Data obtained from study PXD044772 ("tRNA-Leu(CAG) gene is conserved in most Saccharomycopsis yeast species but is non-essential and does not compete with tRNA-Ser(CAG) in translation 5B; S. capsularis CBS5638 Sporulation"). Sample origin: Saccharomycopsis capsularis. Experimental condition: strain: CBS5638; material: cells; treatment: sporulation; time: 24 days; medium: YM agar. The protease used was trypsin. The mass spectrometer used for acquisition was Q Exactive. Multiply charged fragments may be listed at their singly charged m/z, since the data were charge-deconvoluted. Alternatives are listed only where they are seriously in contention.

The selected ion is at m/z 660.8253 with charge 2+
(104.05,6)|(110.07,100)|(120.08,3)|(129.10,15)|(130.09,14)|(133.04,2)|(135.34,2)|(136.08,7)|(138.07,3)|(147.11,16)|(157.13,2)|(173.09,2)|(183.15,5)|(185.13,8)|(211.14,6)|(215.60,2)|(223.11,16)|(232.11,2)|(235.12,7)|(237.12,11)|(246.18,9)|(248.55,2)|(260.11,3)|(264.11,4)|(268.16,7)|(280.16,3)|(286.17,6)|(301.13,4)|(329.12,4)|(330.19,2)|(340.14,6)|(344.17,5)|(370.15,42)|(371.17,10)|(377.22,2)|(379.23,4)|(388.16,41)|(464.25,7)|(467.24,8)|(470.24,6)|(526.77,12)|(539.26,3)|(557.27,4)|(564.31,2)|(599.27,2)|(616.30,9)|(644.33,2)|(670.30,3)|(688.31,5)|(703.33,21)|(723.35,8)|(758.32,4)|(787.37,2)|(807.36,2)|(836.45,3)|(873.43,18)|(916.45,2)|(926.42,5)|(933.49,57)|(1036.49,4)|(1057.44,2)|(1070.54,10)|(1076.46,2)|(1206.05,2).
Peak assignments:
imm(H) 110.07
y8 933.49
b3-H2O 370.15
b3 388.16
y1 147.11
a2 223.11
y1-H2O 129.10
y1-NH3 130.09
internal-PIC[Carbamidomethyl] 371.17
y9 1070.54
y2 246.18
y8++ 467.24
y6 723.35
imm(Y) 136.08
internal-HP 235.12
y4 464.25
internal-PIC[Carbamidomethyl]V 470.24
imm(M) 104.05
internal-PI 211.14
internal-PI-CO 183.15
internal-PIC[Carbamidomethyl]VAM[Oxidation] 688.31
b6 758.32
internal-YH 301.13
internal-C[Carbamidomethyl]V 260.11
b9-H2O 1057.44
imm(C(cam)) 133.04
y8-NH3 916.45
internal-C[Carbamidomethyl]V-CO 232.11
Top candidate: SYHPIC[Carbamidomethyl]VAM[Oxidation]VK (confidence 99%)
Error: -0.4 ppm; Share of listed intensity explained: 71%; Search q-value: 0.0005; Protein: Leucine aminopeptidase 2 (DASC09_022880, A0AAV5QLA2); Location: 634-644